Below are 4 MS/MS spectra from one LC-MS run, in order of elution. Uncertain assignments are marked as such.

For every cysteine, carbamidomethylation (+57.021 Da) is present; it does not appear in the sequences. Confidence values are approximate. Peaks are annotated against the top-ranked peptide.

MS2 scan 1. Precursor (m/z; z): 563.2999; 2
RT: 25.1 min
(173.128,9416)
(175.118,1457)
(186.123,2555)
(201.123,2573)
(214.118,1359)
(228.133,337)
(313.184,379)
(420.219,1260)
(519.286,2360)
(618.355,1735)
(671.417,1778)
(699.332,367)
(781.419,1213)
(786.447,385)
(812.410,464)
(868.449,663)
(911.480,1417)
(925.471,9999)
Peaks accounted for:
175.118 y1+
420.219 y4+
519.286 y5+
618.355 y6+
781.419 y7+
868.449 y8+
925.471 y9+
201.123 b2+
173.128 a2+
Putative IDs:
  TVGSYVVGTSR: 0.99
Monoisotopic mass: 1124.5826 Da
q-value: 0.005

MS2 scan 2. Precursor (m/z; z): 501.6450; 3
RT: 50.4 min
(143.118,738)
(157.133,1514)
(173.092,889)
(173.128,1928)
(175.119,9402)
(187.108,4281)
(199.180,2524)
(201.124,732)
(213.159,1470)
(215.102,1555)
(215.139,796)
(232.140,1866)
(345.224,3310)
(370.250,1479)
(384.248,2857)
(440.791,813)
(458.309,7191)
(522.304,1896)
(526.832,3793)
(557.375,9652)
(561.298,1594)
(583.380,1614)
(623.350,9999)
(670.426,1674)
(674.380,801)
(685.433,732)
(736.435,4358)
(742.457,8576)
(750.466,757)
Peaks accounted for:
175.119 y1+
522.304 y4+
623.350 y5+
736.435 y6+
384.248 b6++
440.791 b7++
526.832 b9++
583.380 b10++
750.466 b6-NH3+
Putative IDs:
  RREVLLLTAIYR: 0.99
Monoisotopic mass: 1501.9093 Da
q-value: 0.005

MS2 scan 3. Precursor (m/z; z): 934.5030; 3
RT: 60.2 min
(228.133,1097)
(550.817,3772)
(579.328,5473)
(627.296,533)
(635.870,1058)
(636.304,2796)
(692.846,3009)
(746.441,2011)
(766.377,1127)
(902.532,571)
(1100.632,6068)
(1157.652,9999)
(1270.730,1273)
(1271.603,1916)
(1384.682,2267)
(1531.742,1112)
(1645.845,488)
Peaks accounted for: no ion series assigned
Putative IDs: unassigned

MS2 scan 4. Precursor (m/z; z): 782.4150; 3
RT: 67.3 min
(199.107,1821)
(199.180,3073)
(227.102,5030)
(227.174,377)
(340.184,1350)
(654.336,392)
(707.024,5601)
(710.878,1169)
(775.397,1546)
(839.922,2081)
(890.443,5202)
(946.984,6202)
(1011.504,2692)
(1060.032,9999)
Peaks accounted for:
654.336 y11++
710.878 y12++
775.397 y13++
839.922 y14++
890.443 y15++
946.984 y16++
1011.504 y17++
1060.032 y18++
707.024 y18+++
227.174 b2+
199.180 a2+
199.107 PE-CO internal
227.102 PE internal
340.184 LPE internal
Putative IDs:
  ILPELTEELSGYGLEQLRER: 0.90
Monoisotopic mass: 2344.2274 Da
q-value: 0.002

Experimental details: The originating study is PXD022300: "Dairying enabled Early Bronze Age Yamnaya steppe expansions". Recorded for this sample: organism: Homo sapiens; material: dental calculus (ancient). Proteins were cut into peptides with trypsin. For these measurements the instrument was Q Exactive HF.